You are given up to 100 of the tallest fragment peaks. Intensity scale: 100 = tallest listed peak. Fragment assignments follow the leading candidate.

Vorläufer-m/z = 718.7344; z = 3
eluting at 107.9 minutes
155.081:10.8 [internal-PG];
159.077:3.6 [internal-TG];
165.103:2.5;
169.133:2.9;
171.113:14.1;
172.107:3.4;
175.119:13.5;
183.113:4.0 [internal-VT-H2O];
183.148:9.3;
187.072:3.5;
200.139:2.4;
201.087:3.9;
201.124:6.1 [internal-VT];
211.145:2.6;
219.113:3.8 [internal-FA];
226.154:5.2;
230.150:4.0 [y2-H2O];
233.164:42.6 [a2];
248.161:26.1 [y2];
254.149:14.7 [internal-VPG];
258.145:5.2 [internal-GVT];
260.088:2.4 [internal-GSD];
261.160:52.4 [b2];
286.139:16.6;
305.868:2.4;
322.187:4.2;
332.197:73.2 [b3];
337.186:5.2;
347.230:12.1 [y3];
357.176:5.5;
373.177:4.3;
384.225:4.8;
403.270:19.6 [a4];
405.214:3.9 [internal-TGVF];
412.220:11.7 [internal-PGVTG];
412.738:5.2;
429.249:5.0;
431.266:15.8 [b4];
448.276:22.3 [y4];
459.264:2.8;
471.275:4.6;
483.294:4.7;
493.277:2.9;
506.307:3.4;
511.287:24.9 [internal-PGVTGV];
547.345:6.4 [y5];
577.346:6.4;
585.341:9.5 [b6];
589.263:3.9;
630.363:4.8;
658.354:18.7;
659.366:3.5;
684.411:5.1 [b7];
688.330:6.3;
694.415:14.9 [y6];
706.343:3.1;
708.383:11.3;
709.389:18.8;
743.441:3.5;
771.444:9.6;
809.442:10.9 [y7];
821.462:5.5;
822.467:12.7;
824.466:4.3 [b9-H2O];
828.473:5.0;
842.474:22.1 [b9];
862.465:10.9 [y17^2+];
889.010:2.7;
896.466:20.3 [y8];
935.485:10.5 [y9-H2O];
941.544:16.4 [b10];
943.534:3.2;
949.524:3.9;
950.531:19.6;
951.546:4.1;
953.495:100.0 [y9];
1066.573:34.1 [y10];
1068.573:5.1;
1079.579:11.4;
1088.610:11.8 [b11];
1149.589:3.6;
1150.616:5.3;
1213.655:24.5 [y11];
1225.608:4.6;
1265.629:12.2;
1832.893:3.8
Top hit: IFAVPGVTGVFLGSDFVTVTK - 99%
Mods: none | Molecular formula: C103H160N22O28 | Monoisotopic mass: 2153.1772 Da | Cleavages seen: 16 of 20 | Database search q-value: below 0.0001 | Protein: Nitrogen-fixing NifU domain protein (Pden_0531, A1AZE9) | Protein positions: 45-65 | Residues the ladder does not order: I1-F2, P5-G6, T8-G9, T20-K21
Likely interfering peptide: AVDAEQLMAALFR [z=2] - 171.11 b2, 175.12 y1, 286.14 b3, 322.19 y2, 357.18 b4, 506.31 y4, 577.35 y5, 708.38 y6, 949.52 y8

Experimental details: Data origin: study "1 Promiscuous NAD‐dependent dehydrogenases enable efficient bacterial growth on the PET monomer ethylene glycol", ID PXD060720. The sample was sourced from Paracoccus denitrificans SD1. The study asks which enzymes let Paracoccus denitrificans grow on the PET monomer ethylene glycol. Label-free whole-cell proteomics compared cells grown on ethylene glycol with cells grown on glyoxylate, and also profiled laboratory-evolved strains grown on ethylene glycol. Cell pellets lysed in detergent with heat and sonication, reduced (TCEP), alkylated (iodoacetamide), SP3 cleanup and tryptic digest, C18 desalting; nanoLC C18 reversed-phase, Orbitrap, data-independent acquisition. Sample details: material: cells. The proteins underwent trypsin digestion. These are HCD spectra acquired on Orbitrap Exploris 480.